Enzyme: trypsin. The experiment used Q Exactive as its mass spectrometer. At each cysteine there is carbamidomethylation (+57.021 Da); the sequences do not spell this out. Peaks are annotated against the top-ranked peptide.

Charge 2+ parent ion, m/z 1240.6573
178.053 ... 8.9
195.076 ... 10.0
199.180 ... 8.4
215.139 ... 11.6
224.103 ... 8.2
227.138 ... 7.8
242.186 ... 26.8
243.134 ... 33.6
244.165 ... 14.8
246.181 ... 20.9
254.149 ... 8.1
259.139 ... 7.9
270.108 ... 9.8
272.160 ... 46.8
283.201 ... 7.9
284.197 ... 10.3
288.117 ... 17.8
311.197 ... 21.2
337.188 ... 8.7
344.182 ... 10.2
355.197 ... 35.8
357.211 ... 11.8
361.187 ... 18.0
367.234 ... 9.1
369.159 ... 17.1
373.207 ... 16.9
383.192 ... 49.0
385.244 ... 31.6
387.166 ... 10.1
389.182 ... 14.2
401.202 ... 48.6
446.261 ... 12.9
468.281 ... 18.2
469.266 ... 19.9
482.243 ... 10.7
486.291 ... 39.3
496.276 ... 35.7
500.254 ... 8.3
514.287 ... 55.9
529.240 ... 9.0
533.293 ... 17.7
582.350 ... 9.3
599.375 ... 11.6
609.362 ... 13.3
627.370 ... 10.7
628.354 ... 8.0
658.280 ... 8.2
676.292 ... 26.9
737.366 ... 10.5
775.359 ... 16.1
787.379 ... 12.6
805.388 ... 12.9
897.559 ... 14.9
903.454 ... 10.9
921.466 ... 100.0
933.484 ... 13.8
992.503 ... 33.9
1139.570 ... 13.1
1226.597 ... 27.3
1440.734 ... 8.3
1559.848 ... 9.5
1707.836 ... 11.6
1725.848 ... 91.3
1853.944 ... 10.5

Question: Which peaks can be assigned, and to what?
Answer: a2 at 215.139, LK internal at 242.186, b2 at 243.134, y2 at 246.181, TGI-H2O internal at 254.149, ETG-H2O internal at 270.108, TGI internal at 272.160, GIL internal at 284.197, ETG internal at 288.117, b3 at 344.182, y3-H2O at 357.211, a4 at 373.207, b4-H2O at 383.192, TGIL internal at 385.244, PSGF internal at 389.182, b4 at 401.202, y4 at 446.261, a5 at 486.291, b5-H2O at 496.276, PGMTI internal at 500.254, b5 at 514.287, y5 at 533.293, a6 at 599.375, b6-H2O at 609.362, b6 at 627.370, y9-H2O at 903.454, y9 at 921.466, y10 at 992.503, y11 at 1139.570, y12 at 1226.597, y14 at 1440.734, b15 at 1559.848, y17-H2O at 1707.836, y17 at 1725.848, y18 at 1853.944

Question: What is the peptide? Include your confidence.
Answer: IETGILKPGMTISFAPSGFSAEVK
Confidence in the match: 99%

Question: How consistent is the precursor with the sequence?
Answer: Theoretical m/z 1240.6589; mass error -1.3 ppm.